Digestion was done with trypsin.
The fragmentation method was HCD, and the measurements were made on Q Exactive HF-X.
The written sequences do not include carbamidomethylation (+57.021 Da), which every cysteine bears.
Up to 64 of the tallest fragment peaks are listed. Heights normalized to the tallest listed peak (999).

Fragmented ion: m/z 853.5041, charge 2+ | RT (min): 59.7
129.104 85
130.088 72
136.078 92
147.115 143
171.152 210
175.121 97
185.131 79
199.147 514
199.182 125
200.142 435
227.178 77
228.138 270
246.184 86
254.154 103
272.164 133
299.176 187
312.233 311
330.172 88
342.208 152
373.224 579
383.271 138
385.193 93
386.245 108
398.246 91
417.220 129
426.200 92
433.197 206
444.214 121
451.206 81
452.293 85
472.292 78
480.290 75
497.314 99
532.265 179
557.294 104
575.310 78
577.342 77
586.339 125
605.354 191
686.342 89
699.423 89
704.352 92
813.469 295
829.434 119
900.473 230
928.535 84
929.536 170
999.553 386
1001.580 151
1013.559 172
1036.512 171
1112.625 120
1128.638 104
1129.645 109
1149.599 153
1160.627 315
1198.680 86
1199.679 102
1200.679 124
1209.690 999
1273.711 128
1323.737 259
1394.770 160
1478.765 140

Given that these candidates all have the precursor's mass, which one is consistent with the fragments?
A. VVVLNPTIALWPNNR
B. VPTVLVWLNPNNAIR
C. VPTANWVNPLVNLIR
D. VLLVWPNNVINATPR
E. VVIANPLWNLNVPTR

Answer: E, VVIANPLWNLNVPTR.

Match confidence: confident, 99%
Fragment annotation: 1209.690 y10, 373.224 y3, 199.147 b2, 200.142 int. NL-CO, 999.553 y8, 312.233 b3, 813.469 y7, 228.138 int. NL, 1323.737 y11, 171.152 a2, 605.354 y10²⁺, 299.176 int. IAN, 1394.770 y12, 383.271 b4, 586.339 y5, 497.314 b5, 175.121 y1, 398.246 int. VIAN, 699.423 y6, 185.131 int. IA, 472.292 y4, 577.342 b6-NH3, 480.290 b5-NH3
Likely also present: GLTYLFIAHDLSMVK, 2+, precursor 854.47. Ions: 147.115 y1, 246.184 y2, 272.164 b3, 829.434 y7, 900.473 y8, 1013.559 y9, 1160.627 y10, 1273.711 y11